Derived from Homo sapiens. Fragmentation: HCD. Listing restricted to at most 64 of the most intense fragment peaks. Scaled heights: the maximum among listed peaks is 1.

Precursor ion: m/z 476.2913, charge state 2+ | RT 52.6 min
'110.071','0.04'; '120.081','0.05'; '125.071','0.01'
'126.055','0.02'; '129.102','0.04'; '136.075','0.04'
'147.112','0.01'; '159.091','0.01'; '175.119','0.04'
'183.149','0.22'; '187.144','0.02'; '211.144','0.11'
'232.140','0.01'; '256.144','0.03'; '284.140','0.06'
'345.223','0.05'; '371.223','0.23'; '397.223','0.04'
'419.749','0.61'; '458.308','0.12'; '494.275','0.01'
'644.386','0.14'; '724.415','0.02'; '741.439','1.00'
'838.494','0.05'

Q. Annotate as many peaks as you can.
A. y1 175.119, y2 232.140, y3 345.223, y4 458.308, y5 644.386, y6 741.439, y6++ 371.223, y7 838.494, y7++ 419.749, b2 211.144, b4 494.275, y6-NH3 724.415, a2 183.149, int. PW-CO 256.144, int. PW 284.140, int. PWL 397.223, Imm-W 159.091

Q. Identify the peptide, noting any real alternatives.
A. LPPWLIGR
Chance of being right: 0.99

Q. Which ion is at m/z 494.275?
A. What appears at m/z 494.275 is b4, namely the first 4 residues (LPPW), charge 1+.